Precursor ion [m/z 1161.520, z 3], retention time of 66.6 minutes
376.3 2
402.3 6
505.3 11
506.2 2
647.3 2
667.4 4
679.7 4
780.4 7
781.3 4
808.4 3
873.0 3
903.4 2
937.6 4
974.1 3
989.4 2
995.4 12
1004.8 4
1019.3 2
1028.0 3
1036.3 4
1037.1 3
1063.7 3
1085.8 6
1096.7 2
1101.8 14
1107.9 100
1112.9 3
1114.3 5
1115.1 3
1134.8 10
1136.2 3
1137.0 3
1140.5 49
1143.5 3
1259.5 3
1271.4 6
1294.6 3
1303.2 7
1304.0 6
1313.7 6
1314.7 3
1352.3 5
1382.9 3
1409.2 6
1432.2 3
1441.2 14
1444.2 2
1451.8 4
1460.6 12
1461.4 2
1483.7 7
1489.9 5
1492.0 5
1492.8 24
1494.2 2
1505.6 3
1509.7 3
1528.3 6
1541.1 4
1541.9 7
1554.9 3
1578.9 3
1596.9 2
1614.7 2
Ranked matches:
1. [+229.1629]-TAPPALPTGYDS[+79.9663]EEEEESRPM[+15.9949]SYDEK[+229.1629] [very likely]
Matched intensity: 26%
Cleavages seen: 9 of 25
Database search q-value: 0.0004
Protein: Bromodomain-containing protein 2 (BRD2, P25440)
Protein positions: 622-647
Protein's organism: Homo sapiens
Precursor neutral mass: 3481.538 Da
Residues the ladder does not order: T1-A2, P4-A5, P7-D11, S12-E13, E14-Y23
Peaks accounted for: y23++ (1492.8), y23+++ or y24-H3PO4+++ (995.4), y2 (505.3), y16-NH3++ (1134.8), b6 (780.4), y20-H3PO4++ (1303.2), b2 (402.3), b11 (1313.7), y20++ (1352.3), b6 isotope (781.3), b5 (667.4), y24++ (1541.1), y13++ (937.6), b11 isotope (1314.7), b23++ (1432.2), b19-H3PO4++ (1136.2), y1 (376.3), y2 isotope (506.2)

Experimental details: Sample from Homo sapiens. Sample conditions: strain: HEK293T; material: cells; extract: phosphopeptide enrichment (Fe-NTA); fraction: 3. The protein sample was treated with trypsin for digestion. Note that the data were acquired on Orbitrap Fusion Lumos with CID fragmentation. Fragment tolerance: 0.5 m/z.